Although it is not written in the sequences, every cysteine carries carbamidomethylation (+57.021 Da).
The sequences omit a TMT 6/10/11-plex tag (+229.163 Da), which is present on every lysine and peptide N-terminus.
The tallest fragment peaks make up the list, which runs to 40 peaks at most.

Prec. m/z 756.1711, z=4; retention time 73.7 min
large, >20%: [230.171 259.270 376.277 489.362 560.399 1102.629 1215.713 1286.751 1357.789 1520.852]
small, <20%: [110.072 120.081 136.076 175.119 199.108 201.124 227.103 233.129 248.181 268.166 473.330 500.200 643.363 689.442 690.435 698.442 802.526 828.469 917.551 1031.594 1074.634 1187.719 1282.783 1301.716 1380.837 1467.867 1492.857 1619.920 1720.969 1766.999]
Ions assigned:
mz,ion
376.277,y1+
489.362,y2+
560.399,y3+
689.442,y4+
802.526,y5+
917.551,y6+
1301.716,y10+
1031.594,b6+
1102.629,b7+
1215.713,b8+
1286.751,b9+
1357.789,b10+
1520.852,b11+
1619.920,b12+
1720.969,b13+
1074.634,a7+
1187.719,a8+
1492.857,a11+
199.108,TP internal
201.124,VT internal
227.103,PE internal
500.200,PESAD internal
136.076,immonium Y
230.171,tag ion
Best match: DKGGNTAIAAYVTPESADIEALK (confidence 0.99)
Calculated mass: 3020.6639 Da
Mass error: -2.8 ppm
Intensity explained: 73%
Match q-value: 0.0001
From protein: Surfactin synthase subunit 1 (srfAA, P27206)
Location: 2967-2989
Species: Bacillus subtilis
Neutral mass: 3020.655 Da
Order taken from the database: D1-T6, P14-A17

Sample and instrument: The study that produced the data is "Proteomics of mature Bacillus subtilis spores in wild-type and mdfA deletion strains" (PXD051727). The sample analysed here came from Bacillus subtilis PY79. Sample conditions: strain: PY79; material: mature spores; extract: high pH reversed-phase peptide fraction; fraction: 4. The protease used was trypsin. Analysis was carried out on Orbitrap Fusion.